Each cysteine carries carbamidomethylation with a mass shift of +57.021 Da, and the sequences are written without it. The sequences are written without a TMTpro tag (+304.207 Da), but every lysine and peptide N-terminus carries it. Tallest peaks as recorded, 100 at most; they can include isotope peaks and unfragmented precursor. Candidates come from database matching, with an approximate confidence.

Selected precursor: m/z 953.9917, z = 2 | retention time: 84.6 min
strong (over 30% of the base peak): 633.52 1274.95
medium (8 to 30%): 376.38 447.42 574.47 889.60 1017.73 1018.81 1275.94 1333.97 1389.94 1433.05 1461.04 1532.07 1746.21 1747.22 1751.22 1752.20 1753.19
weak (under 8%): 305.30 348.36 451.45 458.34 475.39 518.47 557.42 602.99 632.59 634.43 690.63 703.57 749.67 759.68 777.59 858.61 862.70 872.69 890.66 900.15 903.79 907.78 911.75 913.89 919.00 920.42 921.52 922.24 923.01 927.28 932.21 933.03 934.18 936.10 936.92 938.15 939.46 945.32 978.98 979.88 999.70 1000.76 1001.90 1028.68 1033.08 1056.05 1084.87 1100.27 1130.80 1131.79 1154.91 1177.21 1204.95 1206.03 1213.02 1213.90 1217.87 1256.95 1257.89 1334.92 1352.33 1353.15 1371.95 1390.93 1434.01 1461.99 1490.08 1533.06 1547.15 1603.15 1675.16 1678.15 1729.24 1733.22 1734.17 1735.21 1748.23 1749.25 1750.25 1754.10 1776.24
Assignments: 475.39 -> y4; 574.47 -> y5 +V; 703.57 -> y6 +E; 889.60 -> y7 +W; 1017.73 -> y8 +Q; 1130.80 -> y9 +L; 1217.87 -> y10 +S; 1274.95 -> y11 +G; 1389.94 -> y12 +D; 1461.04 -> y13 +A; 1532.07 -> y14 +A; 376.38 -> b1 +A; 447.42 -> b2 +A; 518.47 -> b3 +A; 633.52 -> b4 +D; 690.63 -> b5 +G; 777.59 -> b6 +S; 1018.81 -> b8 +LQ; 1204.95 -> b9 +W; 1333.97 -> b10 +E; 1433.05 -> b11 +V; 1490.08 -> b12 +G; 1547.15 -> b13 +G; 1733.22 -> b14 +W; 999.70 -> y8-18; 1256.95 -> y11-18; 759.68 -> b6-18; 348.36 -> a1; 862.70 -> a7; 945.32 -> parent-18^2+; 634.43 -> b4 isotope; 1131.79 -> y9 isotope; 1206.03 -> b9 isotope; 1275.94 -> y11 isotope; 1334.92 -> b10 isotope; 1390.93 -> y12 isotope; 1434.01 -> b11 isotope; 1533.06 -> y14 isotope; 1734.17 -> b14 isotope
What it could be:
#1 AAADGSLQWEVGGWR 99%
Mods: only the fixed ones | Molecular formula: C79[13C]7H128N22[15N]2O25 | Error: +1.6 ppm | Explained intensity: 63% | Cleavages seen: 14 of 14 | Order not fixed by the main ion series: none

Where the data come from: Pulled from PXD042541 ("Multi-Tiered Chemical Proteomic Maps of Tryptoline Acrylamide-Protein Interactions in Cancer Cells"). organism=Homo sapiens. The sample: strain: Ramos; material: cells. The peptides come from proteins digested with trypsin. The technique used to fragment the peptides was CID. The fragment scans are low resolution (about ±0.5 m/z).